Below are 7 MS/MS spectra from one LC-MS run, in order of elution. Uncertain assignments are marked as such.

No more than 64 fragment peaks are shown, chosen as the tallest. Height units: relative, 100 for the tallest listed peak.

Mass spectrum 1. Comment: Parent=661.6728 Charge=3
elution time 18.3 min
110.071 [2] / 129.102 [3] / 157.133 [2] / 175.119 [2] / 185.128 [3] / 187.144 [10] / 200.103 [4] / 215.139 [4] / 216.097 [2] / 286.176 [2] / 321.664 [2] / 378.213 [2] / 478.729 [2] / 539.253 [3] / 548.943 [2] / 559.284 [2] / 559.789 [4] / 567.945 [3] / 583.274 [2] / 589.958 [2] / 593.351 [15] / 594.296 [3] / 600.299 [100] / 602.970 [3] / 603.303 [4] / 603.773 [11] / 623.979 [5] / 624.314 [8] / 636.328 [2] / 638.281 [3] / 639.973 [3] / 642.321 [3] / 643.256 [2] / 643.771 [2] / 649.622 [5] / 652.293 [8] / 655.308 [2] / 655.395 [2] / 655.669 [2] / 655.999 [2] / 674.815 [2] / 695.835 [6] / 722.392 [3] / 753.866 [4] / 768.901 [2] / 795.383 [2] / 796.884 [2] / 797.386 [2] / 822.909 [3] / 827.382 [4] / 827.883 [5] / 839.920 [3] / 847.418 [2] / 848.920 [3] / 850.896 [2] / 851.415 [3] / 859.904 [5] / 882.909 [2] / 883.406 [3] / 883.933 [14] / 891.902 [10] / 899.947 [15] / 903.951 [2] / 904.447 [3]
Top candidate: LAPGPAKDDTASHEPALHR
ID confidence: 90%
Mods: none
Annotated peaks:
Imm-H: 110.071
a2: 157.133
y1: 175.119
b2: 185.128
y10^2: 559.789
y16^3: 567.945
y5: 593.351
y17^3: 600.299
y18^3: 623.979
y18^3 iso1: 624.314
precursor-18^3: 655.669
precursor-17^3: 655.999
y12^2: 674.815
b14^2: 695.835
y6: 722.392
y15^2: 822.909
y16^2: 851.415
y17^2: 899.947

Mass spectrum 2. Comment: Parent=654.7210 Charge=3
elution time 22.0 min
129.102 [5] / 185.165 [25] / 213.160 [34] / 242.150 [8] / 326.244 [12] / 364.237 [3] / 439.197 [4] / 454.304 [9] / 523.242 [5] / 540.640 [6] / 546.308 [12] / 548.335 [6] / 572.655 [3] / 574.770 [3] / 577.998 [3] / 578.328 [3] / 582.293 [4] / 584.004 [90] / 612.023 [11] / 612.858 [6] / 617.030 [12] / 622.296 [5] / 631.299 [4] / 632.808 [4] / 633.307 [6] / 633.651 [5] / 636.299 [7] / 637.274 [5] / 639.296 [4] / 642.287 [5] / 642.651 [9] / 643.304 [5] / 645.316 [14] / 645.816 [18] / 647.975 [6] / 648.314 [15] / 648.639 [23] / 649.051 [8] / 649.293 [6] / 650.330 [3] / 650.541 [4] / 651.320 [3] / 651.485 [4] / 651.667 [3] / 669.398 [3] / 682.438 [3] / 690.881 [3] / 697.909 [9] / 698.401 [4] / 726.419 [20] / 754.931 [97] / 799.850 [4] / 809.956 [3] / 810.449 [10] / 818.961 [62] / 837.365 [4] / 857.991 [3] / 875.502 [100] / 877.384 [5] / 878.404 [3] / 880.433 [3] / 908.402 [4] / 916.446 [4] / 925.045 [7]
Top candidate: IVLQGGGLESPTKPKGRPK
ID confidence: 99%
Mods: none
Annotated peaks:
y1-18: 129.102
a2: 185.165
b2: 213.160
internal LQ: 242.150
b3: 326.244
b4: 454.304
y16^3: 546.308
y10^2: 548.335
y17^3: 584.004
y11^2: 612.858
y18^3: 617.030
precursor-17^3: 649.051
y12^2: 669.398
y6: 682.438
y13^2: 697.909
y14^2: 726.419
y15^2: 754.931
y16-18^2: 809.956
y16-17^2: 810.449
y16^2: 818.961
y17^2: 875.502
y18^2: 925.045

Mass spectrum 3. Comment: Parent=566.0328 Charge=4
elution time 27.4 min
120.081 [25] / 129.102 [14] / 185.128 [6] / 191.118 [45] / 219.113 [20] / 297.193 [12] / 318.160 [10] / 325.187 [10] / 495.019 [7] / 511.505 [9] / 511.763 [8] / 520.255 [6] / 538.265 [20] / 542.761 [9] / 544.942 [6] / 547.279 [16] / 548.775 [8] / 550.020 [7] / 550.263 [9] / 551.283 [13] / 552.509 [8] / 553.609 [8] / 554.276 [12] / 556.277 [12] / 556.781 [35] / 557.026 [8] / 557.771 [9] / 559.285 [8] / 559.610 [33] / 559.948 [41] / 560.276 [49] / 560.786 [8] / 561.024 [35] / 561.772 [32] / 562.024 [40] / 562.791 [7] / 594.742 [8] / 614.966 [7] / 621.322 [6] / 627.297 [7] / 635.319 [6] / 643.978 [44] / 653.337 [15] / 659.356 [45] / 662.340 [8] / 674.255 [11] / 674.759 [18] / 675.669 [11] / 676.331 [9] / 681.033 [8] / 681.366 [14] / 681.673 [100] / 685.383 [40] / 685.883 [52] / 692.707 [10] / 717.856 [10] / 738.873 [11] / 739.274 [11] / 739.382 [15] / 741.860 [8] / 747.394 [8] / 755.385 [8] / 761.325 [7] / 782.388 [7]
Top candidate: AFISGSHLIQHQKMYTDER
ID confidence: 60%
Could also be: something else (prob. 40%)
Annotated peaks:
Imm-F: 120.081
a2: 191.118
b2: 219.113
y17^4: 511.505
precursor-17^4: 561.772
precursor-17^4 iso1: 562.024
y15^3: 614.966
y16^3: 643.978
y17^3: 681.673

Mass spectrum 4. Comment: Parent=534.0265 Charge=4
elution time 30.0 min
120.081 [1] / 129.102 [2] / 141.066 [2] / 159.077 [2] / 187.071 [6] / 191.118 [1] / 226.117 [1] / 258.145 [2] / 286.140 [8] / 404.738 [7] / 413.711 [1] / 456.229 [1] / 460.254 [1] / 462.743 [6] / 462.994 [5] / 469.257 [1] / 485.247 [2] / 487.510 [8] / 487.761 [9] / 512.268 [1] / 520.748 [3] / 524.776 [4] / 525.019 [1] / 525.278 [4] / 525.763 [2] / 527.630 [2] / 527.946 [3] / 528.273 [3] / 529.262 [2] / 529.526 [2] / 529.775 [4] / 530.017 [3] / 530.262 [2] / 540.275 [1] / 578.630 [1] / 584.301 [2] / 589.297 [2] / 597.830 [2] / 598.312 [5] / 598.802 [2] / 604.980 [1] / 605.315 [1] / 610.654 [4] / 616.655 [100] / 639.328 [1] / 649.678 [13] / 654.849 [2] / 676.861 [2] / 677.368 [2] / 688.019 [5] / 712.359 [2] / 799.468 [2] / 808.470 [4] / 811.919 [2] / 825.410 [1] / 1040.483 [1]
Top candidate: ADVPQKADLEEEPLLHNSK
ID confidence: 99%
Mods: none
Annotated peaks:
y1-18: 129.102
a2: 159.077
b2: 187.071
internal PQ: 226.117
a3: 258.145
b3: 286.140
y7^2: 404.738
y8-18^2: 460.254
y16^4: 462.743
y16^4 iso1: 462.994
y8^2: 469.257
y4: 485.247
y17^4: 487.510
y17^4 iso1: 487.761
y9-18^2: 524.776
y9-18^2 iso1: 525.278
b10-17^2: 525.763
precursor-18^4: 529.526
precursor-17^4: 529.775
internal PQKAD: 540.275
y15^3: 584.301
y10-18^2: 589.297
y16^3: 616.655
y17^3: 649.678
y11^2: 654.849
y18^3: 688.019
y12^2: 712.359
y7: 808.470
y14^2: 811.919
b8: 825.410

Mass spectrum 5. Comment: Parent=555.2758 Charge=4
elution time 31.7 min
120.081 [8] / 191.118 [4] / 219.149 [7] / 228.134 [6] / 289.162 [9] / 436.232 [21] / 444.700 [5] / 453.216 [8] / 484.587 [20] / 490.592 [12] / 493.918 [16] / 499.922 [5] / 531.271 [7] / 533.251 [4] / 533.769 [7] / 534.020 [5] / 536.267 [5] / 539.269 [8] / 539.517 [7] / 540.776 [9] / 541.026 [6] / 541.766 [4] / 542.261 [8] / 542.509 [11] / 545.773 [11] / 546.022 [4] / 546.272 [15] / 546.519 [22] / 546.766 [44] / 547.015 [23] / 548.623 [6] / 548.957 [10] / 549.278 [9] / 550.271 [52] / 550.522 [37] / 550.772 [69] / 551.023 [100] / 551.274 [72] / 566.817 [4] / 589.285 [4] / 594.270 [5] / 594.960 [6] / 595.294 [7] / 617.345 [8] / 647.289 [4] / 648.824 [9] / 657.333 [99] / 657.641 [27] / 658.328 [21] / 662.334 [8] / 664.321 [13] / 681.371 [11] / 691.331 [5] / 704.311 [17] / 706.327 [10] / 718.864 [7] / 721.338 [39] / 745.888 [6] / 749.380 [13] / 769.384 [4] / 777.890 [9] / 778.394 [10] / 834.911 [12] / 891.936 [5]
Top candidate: LNMGIKHYELNPSGNNFNR
ID confidence: 90%
Mods: none
Annotated peaks:
Imm-F: 120.081
b2: 228.134
y2: 289.162
y3: 436.232
y8-17^2: 444.700
y8^2: 453.216
b13^3: 499.922
y4-17: 533.251
y4: 550.271
precursor-18^4: 550.772
precursor-17^4: 551.023
precursor-17^4 iso1: 551.274
b16^3: 594.960
b16^3 iso1: 595.294
y5-17: 647.289
b11-17^2: 648.824
b11^2: 657.333
y5: 664.321
y6-17: 704.311
y6: 721.338
b13^2: 749.380
b14-17^2: 769.384
b14^2: 777.890
b14^2 iso1: 778.394
b15^2: 834.911
b16^2: 891.936

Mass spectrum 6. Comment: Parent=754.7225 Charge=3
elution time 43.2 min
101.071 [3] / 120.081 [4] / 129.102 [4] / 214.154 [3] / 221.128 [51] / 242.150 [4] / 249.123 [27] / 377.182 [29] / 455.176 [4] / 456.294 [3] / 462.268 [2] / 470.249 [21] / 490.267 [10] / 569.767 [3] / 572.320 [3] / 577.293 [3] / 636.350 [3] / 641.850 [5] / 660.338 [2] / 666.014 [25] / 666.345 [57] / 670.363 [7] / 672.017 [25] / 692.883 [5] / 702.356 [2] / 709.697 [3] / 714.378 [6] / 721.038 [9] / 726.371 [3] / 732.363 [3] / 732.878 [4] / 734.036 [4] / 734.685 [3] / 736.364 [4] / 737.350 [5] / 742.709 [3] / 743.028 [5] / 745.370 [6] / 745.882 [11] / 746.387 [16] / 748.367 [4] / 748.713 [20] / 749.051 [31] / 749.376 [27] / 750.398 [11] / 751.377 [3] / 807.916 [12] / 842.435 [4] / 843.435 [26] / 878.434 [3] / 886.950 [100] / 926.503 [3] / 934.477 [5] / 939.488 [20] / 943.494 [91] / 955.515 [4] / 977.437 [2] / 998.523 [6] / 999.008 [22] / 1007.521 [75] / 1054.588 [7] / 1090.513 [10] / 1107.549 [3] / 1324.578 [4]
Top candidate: TFQLSADDIQRIQHLYGEK
ID confidence: 99%
Mods: none
Annotated peaks:
Imm-Q: 101.071
Imm-F: 120.081
y1-18: 129.102
internal QL-28: 214.154
a2: 221.128
internal QL: 242.150
b2: 249.123
b3: 377.182
a4: 462.268
b4: 490.267
y9^2: 572.320
b5: 577.293
y10^2: 636.350
y17^3: 672.017
y11^2: 692.883
y18^3: 721.038
y6: 746.387
precursor-18^3: 748.713
precursor-17^3: 749.051
y12^2: 750.398
y13^2: 807.916
y14^2: 843.435
y15-17^2: 878.434
y15^2: 886.950
y16^2: 943.494
y17-18^2: 998.523
y17-17^2: 999.008
y17^2: 1007.521

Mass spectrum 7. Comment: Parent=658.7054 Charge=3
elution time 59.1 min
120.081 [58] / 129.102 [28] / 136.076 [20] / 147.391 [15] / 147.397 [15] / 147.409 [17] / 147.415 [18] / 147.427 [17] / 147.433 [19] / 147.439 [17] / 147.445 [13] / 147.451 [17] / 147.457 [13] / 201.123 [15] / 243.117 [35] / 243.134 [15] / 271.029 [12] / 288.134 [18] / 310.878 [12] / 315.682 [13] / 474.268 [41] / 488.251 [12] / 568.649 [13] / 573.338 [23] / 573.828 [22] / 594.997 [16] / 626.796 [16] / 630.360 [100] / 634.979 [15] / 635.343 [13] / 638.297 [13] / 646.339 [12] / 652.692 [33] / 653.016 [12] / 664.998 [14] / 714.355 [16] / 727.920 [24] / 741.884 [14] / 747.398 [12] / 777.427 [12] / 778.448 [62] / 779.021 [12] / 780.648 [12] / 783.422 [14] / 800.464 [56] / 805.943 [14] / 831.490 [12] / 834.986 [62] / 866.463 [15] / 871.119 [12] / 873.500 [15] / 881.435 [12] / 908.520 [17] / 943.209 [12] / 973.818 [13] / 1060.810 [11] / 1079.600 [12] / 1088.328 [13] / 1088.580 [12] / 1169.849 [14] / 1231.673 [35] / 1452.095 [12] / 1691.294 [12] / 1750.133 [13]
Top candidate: GTFLTNLAKDLGLGVGELR
ID confidence: 99%
Mods: none
Annotated peaks:
Imm-F: 120.081
internal EL: 243.134
b3-18: 288.134
y6^2: 315.682
y4: 474.268
y5: 573.338
y6: 630.360
y14^2: 727.920
b7: 747.398
y15^2: 778.448
y8: 800.464
y16^2: 834.986
y17^2: 908.520
b12: 1231.673

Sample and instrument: Experimental condition: run type: standard. Fragmentation was done with HCD. No biological sample was used; the peptides were synthesised.